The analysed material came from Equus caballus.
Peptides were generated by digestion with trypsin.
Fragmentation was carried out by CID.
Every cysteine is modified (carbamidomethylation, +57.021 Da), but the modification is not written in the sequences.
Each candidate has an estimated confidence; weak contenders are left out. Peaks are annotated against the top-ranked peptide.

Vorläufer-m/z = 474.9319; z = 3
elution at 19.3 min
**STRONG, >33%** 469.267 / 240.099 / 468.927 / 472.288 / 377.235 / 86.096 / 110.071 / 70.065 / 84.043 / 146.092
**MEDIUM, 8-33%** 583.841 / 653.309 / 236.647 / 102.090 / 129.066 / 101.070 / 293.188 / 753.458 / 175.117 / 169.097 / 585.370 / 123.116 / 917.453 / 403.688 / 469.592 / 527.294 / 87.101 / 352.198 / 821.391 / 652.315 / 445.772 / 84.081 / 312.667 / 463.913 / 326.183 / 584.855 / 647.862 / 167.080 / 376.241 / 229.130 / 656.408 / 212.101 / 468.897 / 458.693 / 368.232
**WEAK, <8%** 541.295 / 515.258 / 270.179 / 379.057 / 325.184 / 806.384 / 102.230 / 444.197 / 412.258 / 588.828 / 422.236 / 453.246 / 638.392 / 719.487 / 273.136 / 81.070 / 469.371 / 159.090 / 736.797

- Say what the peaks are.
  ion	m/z
y1	175.117
y4	472.288
y4++	236.647
y5	585.370
y5++	293.188
y6	656.408
y7	753.458
y7++	377.235
y8++	445.772
y9++	527.294
y10++	583.841
y11++	647.862
y6-H2O	638.392
y7-H2O++	368.232
b2-NH3	240.099
b3-H2O	352.198
b4-H2O	515.258
b5-H2O	652.315
b5-NH3	653.309
b7-NH3	821.391
a1	101.070
a2	229.130
prec-H2O+++	468.927
prec-NH3+++	469.267
int(PA)	169.097
P immonium	70.065
Q-NH3 immonium	84.043
L/I immonium	86.096
H immonium	110.071

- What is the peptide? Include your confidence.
  #1 QQLYHPALPSLR - 0.99

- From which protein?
  Sperm microtubule inner protein 8 (SPMIP8, A0A3Q2LQI1), residues 39 to 50.